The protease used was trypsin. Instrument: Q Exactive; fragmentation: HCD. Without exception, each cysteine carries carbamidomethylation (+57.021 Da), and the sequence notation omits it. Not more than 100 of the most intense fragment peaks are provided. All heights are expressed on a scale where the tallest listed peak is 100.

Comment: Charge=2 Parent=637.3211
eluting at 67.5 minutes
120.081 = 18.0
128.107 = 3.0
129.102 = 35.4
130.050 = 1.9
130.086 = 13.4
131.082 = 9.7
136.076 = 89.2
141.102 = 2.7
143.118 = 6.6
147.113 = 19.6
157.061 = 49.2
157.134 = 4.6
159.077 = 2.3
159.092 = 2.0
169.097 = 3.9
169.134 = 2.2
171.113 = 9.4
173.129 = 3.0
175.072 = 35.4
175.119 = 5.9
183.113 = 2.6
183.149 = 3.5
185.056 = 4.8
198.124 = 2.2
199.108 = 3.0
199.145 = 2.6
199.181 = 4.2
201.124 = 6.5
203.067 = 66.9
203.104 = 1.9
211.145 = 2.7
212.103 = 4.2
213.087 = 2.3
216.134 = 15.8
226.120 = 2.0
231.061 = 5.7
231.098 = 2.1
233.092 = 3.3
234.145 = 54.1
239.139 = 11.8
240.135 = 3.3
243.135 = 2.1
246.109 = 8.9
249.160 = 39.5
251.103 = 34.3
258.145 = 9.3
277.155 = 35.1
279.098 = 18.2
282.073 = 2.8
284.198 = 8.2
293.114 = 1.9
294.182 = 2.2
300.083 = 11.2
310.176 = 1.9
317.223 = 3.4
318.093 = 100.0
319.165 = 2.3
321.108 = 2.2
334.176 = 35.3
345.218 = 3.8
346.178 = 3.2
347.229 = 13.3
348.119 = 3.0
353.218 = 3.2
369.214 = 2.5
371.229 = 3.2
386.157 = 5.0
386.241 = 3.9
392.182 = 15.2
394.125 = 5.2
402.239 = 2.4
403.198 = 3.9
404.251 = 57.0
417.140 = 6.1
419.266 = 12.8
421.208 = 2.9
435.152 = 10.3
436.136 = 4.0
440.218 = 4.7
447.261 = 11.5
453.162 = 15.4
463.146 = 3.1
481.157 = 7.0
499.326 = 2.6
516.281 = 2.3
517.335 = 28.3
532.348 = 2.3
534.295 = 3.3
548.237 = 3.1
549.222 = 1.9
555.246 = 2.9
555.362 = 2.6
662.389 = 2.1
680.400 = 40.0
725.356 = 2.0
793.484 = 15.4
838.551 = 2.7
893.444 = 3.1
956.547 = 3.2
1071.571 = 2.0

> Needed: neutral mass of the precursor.
The neutral mass is 1272.628 Da, from (m/z − 1.00728) × 2.

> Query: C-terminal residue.
Lysine, i.e. K.

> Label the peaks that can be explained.
y1 (147.113) | y2 (234.145) | y3 (347.229) | y4 (404.251) | y5 (517.335) | y6 (680.400) | y7 (793.484) | y8 (956.547) | y9 (1071.571) | b2 (203.067) | b3 (318.093) | b4 (481.157) | y1-H2O (129.102) | y1-NH3 (130.086) | y2-H2O (216.134) | y4-H2O (386.241) | y5-H2O (499.326) | y6-H2O (662.389) | b2-H2O (185.056) | b3-H2O (300.083) | b4-H2O (463.146) | a2 (175.072) | a4 (453.162) | internal-IG-CO (143.118) | internal-IG (171.113) | internal-LS-CO (173.129) | internal-LS-H2O (183.113) | internal-LS (201.124) | internal-DD (231.061) | internal-GLS-H2O (240.135) | internal-YI-CO (249.160) | internal-DY-CO (251.103) | internal-GLS (258.145) | internal-YI (277.155) | internal-DY (279.098) | internal-IGL (284.198) | internal-YIG (334.176) | internal-IGLS (371.229) | internal-DYI (392.182) | internal-DDY (394.125) | internal-YIY (440.218) | internal-IYIG (447.261) | internal-DYIY (555.246) | imm. Y (136.076)

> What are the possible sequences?
SDDYIYIGLSK
Assignment confidence: near certain, 99%

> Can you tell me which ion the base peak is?
Peak at m/z 318.093, assigned b3: the first 3 residues (SDD), charge 1+.